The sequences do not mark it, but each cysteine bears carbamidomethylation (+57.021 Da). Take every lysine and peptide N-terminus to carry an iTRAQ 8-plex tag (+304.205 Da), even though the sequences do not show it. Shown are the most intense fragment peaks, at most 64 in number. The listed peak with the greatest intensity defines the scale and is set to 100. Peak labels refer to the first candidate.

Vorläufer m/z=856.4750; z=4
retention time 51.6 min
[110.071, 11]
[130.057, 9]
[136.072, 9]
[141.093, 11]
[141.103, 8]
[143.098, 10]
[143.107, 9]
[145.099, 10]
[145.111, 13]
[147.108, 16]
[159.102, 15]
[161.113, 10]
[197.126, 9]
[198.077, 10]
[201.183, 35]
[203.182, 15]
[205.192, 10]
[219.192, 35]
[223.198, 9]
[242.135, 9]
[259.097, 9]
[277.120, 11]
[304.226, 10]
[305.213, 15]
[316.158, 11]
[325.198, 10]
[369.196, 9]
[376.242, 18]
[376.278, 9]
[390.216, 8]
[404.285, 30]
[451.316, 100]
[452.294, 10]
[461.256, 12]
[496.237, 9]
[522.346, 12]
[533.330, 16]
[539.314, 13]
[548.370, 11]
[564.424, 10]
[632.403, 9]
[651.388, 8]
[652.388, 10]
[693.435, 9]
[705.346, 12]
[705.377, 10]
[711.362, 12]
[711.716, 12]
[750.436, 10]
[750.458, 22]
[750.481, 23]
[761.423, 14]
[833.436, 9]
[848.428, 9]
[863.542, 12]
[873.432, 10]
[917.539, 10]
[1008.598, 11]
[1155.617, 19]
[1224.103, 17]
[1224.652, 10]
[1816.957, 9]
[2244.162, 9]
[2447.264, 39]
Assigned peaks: 451.316 (y_1); 693.435 (y_3); 750.458 (y_4); 863.542 (y_5); 404.285 (b_1); 533.330 (b_2); 632.403 (b_3); 761.423 (b_4); 1816.957 (b_11); 711.362 (b_14(3+)); 2447.264 (b_17); 110.071 (imm H); 305.213 (tag ion)
ID: VEVEHGKQDDALSDLSDLLGELK
Match probability: 99%
Calculated monoisotopic mass: 3421.8709 Da
Neutral mass: 3421.871 Da
Order not fixed by the main ion series: H5-A11, L12-D14, L15-D17, E21-L22

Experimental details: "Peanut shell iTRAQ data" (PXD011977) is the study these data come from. Species of origin: Arachis hypogaea. Recorded for this sample: run type: fraction series; material: shell; extract: high-pH reversed-phase peptide fraction; itraq channels: mixed treatment conditions. Enzyme used for proteolysis: trypsin. The experiment used TripleTOF 5600 as its mass spectrometer.